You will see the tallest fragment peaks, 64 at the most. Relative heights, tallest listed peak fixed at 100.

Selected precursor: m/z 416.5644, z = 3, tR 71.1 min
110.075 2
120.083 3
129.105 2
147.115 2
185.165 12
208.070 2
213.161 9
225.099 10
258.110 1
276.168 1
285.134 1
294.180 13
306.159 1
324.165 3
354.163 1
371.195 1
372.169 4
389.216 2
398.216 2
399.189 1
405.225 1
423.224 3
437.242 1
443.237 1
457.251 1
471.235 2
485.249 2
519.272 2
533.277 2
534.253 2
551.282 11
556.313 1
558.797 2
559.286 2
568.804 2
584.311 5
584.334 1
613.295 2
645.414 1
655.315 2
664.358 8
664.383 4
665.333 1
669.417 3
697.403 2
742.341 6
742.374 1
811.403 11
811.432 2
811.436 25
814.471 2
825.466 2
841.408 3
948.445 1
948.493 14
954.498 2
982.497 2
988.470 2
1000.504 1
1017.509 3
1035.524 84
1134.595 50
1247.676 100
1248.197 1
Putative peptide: LVSHFIQEFK (99%)
Elemental formula: C60H90N14O15
Monoisotopic mass: 1246.6710 Da
Error: +0.3 ppm
Intensity explained: 85%
Cleavages seen: 9 of 9
Source protein: Heat shock protein 70 (HSP70, B1NI98)
Residues: 234-243
Protein's organism: Fasciola hepatica
Matched peaks: 147.115 y1, 294.180 y2, 423.224 y3, 551.282 y4, 664.358 y5, 811.436 y6, 948.493 y7, 1035.524 y8, 1134.595 y9, 213.161 b2, 584.311 b5, 697.403 b6, 825.466 b7, 954.498 b8, 276.168 y2-H2O, 533.277 y4-H2O, 534.253 y4-NH3, 1017.509 y8-H2O, 558.797 y9-H2O++, 559.286 y9-NH3++, 185.165 a2, 1247.676 parent, 225.099 internal SH, 258.110 internal QE, 285.134 internal HF, 324.165 internal VSH, 371.195 internal IQE, 372.169 internal SHF, 389.216 internal FIQ, 398.216 internal HFI, 471.235 internal VSHF, 485.249 internal SHFI, 120.083 F immonium

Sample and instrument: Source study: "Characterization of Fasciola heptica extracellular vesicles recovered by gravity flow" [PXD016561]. Organism(s): Fasciola hepatica. The sample: material: extracellular vesicles from excretory-secretory products; time: adult stage, 5 h culture; extract: gravity flow dialysis isolation. Digestion of the proteins employed trypsin.